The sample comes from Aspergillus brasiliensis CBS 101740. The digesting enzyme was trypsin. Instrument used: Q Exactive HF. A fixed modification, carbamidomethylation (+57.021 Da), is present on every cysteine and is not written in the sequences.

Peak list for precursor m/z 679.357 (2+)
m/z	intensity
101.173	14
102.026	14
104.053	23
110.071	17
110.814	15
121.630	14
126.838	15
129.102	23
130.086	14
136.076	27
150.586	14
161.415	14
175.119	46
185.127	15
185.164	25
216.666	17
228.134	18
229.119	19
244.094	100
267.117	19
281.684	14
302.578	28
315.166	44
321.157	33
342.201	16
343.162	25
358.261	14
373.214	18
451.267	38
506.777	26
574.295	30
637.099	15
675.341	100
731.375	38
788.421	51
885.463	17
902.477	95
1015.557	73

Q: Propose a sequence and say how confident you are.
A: AGDVLNLTSNPTR
Confidence: secure

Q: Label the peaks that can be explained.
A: 175.119 -> y1 | 228.134 -> int LN | 244.094 -> b3 | 315.166 -> a4 | 343.162 -> b4 | 373.214 -> y3 | 574.295 -> y5 | 675.341 -> y6 | 788.421 -> y7 | 902.477 -> y8 | 1015.557 -> y9

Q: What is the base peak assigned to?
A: That's b3 at m/z 244.094, in other words the first 3 residues (AGD), charge 1+.

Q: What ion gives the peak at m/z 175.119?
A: The peak at m/z 175.119 comes from y1, that is, the last residue (R), charge 1+.